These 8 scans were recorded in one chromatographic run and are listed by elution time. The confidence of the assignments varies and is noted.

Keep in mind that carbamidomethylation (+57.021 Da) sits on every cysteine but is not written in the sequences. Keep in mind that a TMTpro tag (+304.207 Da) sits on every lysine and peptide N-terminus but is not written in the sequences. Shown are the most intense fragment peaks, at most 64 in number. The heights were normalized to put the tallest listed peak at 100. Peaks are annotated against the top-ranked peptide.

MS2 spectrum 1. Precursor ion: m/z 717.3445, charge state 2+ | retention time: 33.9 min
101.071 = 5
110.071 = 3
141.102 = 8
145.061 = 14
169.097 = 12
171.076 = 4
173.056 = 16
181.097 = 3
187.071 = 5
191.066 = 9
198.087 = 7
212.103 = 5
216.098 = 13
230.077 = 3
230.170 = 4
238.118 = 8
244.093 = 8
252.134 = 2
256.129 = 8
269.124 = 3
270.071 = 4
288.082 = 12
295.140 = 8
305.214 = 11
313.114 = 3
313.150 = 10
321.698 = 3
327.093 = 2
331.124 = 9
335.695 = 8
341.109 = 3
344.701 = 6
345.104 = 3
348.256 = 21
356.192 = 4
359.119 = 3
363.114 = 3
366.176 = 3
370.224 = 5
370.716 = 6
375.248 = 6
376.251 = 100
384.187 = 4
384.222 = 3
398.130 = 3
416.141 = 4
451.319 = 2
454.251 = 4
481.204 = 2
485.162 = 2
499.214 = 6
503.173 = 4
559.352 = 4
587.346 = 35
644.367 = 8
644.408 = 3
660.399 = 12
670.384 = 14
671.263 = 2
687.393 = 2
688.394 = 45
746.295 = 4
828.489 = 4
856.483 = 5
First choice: no reliable match
Neutral mass: 1432.674 Da

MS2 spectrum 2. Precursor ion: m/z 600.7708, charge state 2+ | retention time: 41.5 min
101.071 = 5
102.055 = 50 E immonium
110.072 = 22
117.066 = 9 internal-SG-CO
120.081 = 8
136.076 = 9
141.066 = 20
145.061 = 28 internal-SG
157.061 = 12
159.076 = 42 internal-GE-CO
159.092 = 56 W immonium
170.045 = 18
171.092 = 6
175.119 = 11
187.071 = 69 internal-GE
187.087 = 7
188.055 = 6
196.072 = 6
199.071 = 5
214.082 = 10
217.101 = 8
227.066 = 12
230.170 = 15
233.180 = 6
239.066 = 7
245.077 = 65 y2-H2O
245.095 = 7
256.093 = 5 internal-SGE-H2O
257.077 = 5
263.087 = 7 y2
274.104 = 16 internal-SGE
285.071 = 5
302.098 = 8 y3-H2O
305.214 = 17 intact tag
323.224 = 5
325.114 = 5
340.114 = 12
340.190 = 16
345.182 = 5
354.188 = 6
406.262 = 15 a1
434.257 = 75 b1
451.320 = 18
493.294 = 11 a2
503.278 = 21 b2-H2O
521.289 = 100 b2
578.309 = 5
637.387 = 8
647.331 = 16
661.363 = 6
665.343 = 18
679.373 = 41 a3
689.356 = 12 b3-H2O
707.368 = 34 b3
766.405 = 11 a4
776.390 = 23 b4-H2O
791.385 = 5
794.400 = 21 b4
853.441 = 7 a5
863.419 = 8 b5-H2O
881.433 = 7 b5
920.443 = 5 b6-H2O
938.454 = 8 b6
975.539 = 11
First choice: ESWSSGED (85%)
Modified residues: only the fixed ones
Organism: Homo sapiens
Neutral mass: 1199.527 Da

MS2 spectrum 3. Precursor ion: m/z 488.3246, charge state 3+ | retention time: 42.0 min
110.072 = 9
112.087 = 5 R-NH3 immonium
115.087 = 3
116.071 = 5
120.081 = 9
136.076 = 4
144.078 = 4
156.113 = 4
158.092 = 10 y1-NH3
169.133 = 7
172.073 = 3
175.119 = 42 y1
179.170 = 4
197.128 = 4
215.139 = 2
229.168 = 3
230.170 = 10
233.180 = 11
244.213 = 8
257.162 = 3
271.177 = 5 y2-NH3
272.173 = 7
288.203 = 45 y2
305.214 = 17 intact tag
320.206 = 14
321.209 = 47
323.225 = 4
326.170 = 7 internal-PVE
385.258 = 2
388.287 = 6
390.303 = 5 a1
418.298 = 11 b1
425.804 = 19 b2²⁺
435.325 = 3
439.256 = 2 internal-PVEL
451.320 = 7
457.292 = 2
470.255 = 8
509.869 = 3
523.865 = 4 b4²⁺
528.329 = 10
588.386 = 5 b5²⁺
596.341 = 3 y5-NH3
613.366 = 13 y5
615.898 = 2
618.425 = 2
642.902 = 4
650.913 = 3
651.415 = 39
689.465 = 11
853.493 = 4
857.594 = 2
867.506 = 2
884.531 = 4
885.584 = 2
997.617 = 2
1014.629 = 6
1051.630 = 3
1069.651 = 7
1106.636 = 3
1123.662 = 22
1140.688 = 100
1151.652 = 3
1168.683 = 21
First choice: LKPVELR (80%)
Neutral mass: 1461.952 Da

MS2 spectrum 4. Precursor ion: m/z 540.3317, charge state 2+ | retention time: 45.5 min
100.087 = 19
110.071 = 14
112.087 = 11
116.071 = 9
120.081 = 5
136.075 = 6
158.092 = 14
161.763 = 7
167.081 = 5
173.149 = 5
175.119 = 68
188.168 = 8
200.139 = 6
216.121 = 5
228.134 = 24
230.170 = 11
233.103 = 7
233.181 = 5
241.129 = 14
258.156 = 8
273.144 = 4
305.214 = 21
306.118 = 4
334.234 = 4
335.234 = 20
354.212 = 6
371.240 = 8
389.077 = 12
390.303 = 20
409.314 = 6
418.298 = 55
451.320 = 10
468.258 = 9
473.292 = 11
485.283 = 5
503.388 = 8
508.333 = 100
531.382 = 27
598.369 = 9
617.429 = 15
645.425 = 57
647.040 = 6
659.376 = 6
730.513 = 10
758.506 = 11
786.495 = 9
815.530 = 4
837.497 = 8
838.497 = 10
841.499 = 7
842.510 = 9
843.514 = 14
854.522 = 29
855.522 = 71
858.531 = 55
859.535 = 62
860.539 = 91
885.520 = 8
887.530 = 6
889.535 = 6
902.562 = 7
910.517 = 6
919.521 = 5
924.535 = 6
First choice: unidentified
Neutral mass: 1078.649 Da

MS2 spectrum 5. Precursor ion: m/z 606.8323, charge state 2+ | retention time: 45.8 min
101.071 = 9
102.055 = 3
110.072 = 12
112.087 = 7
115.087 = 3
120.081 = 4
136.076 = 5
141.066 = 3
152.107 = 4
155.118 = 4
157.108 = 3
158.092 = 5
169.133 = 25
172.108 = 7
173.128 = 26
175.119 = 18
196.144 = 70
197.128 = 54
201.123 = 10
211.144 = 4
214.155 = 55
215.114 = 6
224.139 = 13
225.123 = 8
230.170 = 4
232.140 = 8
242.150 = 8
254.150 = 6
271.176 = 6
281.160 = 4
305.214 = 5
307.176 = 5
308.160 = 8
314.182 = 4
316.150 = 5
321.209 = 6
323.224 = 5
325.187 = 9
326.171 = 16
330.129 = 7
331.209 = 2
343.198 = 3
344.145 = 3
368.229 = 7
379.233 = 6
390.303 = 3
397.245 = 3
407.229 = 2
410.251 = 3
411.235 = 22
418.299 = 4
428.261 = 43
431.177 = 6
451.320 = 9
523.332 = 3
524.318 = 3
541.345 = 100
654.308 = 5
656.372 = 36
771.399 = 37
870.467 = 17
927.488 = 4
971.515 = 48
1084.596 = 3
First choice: none found
Neutral mass: 1211.650 Da

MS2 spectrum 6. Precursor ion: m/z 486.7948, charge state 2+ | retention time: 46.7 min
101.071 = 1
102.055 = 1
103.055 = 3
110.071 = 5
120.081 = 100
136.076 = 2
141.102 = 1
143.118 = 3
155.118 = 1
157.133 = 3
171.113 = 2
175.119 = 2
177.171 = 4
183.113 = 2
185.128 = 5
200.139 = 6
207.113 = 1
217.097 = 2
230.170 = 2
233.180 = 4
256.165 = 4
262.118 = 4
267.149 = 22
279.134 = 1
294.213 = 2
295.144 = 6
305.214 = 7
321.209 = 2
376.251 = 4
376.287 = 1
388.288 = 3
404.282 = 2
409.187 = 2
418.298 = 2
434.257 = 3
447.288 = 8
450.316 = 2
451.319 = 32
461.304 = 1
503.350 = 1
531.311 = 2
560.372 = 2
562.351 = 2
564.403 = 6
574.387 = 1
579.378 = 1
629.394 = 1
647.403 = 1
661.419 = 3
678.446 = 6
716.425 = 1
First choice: no confident match
Neutral mass: 971.575 Da

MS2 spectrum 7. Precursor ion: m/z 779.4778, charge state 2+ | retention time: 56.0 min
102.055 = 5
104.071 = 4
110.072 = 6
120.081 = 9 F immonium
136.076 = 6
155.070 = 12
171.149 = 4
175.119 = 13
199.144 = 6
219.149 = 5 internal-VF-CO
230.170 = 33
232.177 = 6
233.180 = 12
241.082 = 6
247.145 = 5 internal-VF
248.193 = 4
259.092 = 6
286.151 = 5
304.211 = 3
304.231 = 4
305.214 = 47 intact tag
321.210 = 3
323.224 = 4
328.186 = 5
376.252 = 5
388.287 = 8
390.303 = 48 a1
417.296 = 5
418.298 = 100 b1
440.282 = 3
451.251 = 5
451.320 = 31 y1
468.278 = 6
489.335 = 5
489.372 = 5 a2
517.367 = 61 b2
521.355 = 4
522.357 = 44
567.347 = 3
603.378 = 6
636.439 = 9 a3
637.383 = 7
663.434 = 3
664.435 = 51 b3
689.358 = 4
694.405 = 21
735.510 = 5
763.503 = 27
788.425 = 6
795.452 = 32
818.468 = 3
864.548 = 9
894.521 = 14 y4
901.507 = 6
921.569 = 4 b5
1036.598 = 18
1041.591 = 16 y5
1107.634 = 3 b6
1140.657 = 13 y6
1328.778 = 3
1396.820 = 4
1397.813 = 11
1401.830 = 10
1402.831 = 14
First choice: IVFAWWK (55%)
Neutral mass: 1556.941 Da

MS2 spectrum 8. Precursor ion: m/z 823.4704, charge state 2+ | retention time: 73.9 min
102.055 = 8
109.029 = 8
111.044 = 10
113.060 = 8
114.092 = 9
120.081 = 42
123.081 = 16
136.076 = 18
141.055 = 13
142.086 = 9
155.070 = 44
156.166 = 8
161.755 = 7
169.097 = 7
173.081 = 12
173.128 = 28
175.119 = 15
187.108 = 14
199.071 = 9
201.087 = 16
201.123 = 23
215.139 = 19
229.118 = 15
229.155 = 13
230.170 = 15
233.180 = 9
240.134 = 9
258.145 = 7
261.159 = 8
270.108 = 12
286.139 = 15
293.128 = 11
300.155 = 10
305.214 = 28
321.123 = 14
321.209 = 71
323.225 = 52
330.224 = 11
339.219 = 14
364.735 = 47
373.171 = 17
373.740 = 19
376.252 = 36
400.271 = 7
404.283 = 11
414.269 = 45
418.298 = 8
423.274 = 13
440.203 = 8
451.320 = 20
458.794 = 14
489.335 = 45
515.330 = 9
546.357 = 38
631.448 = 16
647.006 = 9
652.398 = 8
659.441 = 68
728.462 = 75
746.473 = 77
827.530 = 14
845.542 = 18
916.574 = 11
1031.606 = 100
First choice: unknown
Neutral mass: 1644.926 Da

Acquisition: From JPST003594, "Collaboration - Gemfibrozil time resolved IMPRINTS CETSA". Species sampled: Homo sapiens. Experimental condition: strain: PC3; fraction: 18. The proteins were cleaved with trypsin. The instrument was Q Exactive, and the fragmentation method was HCD.